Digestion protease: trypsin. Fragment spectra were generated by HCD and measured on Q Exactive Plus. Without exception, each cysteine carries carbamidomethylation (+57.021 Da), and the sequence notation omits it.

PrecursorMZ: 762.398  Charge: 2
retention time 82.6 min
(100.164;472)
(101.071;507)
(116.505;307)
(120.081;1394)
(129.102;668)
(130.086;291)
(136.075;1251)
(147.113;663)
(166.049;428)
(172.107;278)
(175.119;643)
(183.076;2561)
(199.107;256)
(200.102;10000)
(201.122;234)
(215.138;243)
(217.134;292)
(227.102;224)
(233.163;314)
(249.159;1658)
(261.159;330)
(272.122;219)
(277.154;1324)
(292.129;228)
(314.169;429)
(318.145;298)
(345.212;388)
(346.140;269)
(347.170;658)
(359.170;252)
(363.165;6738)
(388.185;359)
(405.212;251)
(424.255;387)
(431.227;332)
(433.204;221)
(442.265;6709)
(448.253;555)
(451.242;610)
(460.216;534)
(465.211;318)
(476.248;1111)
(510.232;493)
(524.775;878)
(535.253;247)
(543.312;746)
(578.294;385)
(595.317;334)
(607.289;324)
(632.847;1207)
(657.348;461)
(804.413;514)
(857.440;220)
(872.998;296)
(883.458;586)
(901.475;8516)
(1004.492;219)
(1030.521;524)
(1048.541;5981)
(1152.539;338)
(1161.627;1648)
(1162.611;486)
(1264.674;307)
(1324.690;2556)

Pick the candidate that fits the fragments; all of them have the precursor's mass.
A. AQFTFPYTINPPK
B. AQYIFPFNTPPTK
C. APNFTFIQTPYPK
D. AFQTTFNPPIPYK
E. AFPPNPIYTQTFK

B, i.e. AQYIFPFNTPPTK.

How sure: very strong
Annotation: 147.11: y1 +K, 345.21: y3 +PT, 442.27: y4 +P, 543.31: y5 +T, 657.35: y6 +N, 901.48: y8 +PF, 451.24: y8++, 1048.54: y9 +F, 524.78: y9++, 1161.63: y10 +I, 1324.69: y11 +Y, 200.10: b2 +AQ, 363.17: b3 +Y, 476.25: b4 +I, 129.10: y1-H2O, 130.09: y1-NH3, 424.26: y4-H2O, 883.46: y8-H2O, 183.08: b2-NH3, 346.14: b3-NH3, 172.11: a2, 448.25: a4, 199.11: internal TP, 233.16: internal IF-CO, 249.16: internal YI-CO, 261.16: internal IF, 277.15: internal YI, 292.13: internal QY, 359.17: internal PFN, 405.21: internal QYI, 460.22: internal PFNT, 101.07: imm. Q, 120.08: imm. F, 136.08: imm. Y